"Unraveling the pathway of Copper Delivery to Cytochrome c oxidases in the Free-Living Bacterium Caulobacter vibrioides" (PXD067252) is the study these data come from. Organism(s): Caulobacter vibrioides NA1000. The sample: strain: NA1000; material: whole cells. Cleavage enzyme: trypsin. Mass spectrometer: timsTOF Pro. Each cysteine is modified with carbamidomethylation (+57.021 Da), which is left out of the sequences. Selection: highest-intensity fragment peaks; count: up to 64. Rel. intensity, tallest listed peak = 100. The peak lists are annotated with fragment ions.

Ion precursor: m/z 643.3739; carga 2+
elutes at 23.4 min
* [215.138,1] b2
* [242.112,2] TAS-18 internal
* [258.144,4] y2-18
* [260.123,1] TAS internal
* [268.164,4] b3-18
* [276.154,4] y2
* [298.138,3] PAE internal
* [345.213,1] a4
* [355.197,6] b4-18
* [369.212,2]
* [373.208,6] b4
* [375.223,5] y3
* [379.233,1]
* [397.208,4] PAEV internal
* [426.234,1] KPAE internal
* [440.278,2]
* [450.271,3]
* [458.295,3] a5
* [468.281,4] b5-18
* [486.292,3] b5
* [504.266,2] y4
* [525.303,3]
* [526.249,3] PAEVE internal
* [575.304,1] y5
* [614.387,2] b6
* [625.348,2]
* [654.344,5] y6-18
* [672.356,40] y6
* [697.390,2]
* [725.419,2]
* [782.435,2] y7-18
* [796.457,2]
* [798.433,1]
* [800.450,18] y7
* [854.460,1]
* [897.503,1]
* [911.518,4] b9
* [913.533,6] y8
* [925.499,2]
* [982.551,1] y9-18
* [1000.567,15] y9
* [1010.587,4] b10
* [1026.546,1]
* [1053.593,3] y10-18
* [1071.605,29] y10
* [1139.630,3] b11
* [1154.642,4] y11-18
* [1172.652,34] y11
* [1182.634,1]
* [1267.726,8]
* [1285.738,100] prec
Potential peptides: {"ITASLKPAEVEK": 0.99}
Mods: none
Molecular formula: C57H100N14O19
Calculated mass: 1284.7289 Da
Matched intensity: 91%
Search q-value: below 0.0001
From protein: Large ribosomal subunit protein uL13 (rplM, A0A0H3C7X8)
Location: 4-15
Protein's organism: Caulobacter vibrioides
Measured neutral mass: 1284.733 Da
Residues the ladder does not order: none